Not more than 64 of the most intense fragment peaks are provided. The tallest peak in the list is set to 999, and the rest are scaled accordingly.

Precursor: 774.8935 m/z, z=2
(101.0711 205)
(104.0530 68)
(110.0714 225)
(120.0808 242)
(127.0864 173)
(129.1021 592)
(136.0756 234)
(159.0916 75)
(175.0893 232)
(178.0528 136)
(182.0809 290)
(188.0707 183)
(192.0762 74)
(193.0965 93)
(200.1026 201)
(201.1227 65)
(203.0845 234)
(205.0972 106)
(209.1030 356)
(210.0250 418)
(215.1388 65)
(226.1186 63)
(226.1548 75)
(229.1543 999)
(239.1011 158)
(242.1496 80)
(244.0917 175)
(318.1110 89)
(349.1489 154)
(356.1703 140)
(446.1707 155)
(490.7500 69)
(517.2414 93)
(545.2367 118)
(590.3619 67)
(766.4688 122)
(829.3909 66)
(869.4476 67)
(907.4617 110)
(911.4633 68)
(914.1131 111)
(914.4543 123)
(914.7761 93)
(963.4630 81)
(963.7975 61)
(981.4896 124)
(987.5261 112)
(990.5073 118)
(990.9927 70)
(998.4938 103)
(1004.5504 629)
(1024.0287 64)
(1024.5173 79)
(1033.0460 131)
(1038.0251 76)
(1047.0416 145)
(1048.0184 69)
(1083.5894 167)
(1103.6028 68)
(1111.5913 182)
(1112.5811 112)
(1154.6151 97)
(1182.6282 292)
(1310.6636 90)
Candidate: AMDQVPRVTIAQGY
Chance of being right: 99%
Formula: C67H109N19O21S; Precursor error: -2.7 ppm; Bond coverage: 8 of 13; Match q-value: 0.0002; From protein: NAD(P) transhydrogenase, mitochondrial (NNT, Q13423); Protein's organism: Homo sapiens; Measured neutral mass: 1547.772 Da; Residues whose order the peaks leave open: A1-M2, P6-I10
Annotated peaks: 182.0809 y1 +Y | 239.1011 y2 +G | 1004.5504 y9 | 203.0845 b2 +AM | 318.1110 b3 +D | 446.1707 b4 +Q | 545.2367 b5 +V | 1111.5913 b10 | 1182.6282 b11 +A | 349.1489 y3-18 | 987.5261 y9-17 | 490.7500 b9-18(2+) | 175.0893 a2 | 517.2414 a5 | 1083.5894 a10 | 101.0711 Q immonium | 104.0530 M immonium | 136.0756 Y immonium

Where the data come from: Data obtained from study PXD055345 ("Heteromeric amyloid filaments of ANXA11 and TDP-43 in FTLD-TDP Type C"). Source organism: Homo sapiens. Sample details: material: prefrontal cortex, sarkosyl-insoluble filament extract; clinical group: FTLD-TDP type C; extract: sarkosyl-insoluble, chymotrypsin digest; fraction: 4. The proteins were cleaved with chymotrypsin. The peptide ions were fragmented by HCD; the mass spectrometer was Q Exactive Plus.